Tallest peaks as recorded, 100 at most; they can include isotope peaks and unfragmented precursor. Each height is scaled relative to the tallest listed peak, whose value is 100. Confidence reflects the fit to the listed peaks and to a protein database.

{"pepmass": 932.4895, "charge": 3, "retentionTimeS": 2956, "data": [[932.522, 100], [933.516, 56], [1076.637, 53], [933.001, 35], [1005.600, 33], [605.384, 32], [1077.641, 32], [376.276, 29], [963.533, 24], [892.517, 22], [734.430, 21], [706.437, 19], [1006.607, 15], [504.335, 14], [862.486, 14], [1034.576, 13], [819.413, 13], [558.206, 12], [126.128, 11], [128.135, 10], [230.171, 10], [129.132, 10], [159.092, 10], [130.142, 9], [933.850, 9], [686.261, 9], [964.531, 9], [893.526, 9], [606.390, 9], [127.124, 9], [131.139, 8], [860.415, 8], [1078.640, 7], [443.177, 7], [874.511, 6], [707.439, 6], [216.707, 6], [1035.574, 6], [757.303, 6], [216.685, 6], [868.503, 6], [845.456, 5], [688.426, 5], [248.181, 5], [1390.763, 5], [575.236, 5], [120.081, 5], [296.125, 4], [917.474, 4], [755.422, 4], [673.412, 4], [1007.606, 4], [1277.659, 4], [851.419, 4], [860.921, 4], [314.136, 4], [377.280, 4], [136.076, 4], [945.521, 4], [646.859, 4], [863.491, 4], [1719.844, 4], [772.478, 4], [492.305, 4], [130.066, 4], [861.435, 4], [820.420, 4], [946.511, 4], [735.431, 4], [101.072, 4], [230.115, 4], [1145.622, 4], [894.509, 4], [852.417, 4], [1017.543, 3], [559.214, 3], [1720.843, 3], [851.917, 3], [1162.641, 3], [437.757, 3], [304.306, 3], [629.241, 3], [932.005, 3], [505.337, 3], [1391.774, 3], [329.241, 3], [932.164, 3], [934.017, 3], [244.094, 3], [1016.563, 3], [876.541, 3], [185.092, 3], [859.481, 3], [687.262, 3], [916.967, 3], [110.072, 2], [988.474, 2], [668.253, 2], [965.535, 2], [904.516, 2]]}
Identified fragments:
101.072,immonium Q
126.128,reporter
127.124,reporter
128.135,reporter
129.132,reporter
130.142,reporter
131.139,reporter
136.076,immonium Y
159.092,immonium W
185.092,int(PS)
230.115,int(TQ)
230.171,cleaved tag
244.094,int(DQ)
296.125,int(PSE-18)
314.136,int(PSE)
329.241,b1
376.276,y1
377.280,y1 isotope
443.177,int(PSEE)
492.305,b2
504.335,y2
505.337,y2 isotope
558.206,int(PSEED)
559.214,int(PSEED) isotope
605.384,b3
606.390,b3 isotope
686.261,int(PSEEDQ)
687.262,int(PSEEDQ) isotope
688.426,b4-18
706.437,b4
707.439,b4 isotope
734.430,y4
735.431,y4 isotope
845.456,y5-17
851.419,y13-18^2+
851.917,y13-18^2+ isotope
852.417,y13-18^2+ 2nd isotope
860.415,y13^2+
860.921,y13^2+ isotope
862.486,y5
863.491,y5 isotope
874.511,b5-18
892.517,b5
893.526,b5 isotope
945.521,y6-18
946.511,y6-17
963.533,y6
964.531,y6 isotope
965.535,y6 2nd isotope
1005.600,b6
1006.607,b6 isotope
1007.606,b6 2nd isotope
1016.563,y7-18
1017.543,y7-17
1034.576,y7
1035.574,y7 isotope
1076.637,b7
1077.641,b7 isotope
1078.640,b7 2nd isotope
1162.641,y8
1277.659,y9
1719.844,y13
1720.843,y13 isotope
Candidates: {"[TMT6plex]-VYLTWLAPSEEDQATQETQK[TMT6plex]": 0.99}
Molecular formula: C119[13C]8H197N27[15N]2O41
Calculated monoisotopic mass: 2794.4431 Da
Precursor mass error: +1.3 ppm
Explained intensity: 64%
Protein match: Beta 3-glucosyltransferase (B3glct, A0ABK0LW29)
Position in protein: 548-567
Taxon: Rattus norvegicus
Measured neutral mass: 2794.447 Da

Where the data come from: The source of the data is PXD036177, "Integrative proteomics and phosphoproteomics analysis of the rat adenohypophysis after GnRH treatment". The sample was obtained from Rattus norvegicus. Sample details: material: adenohypophysis; multiplexed conditions: negative control and GnRH (gonadorelin) treated. The digesting enzyme was trypsin. Instrument and fragmentation method: Q Exactive HF, HCD.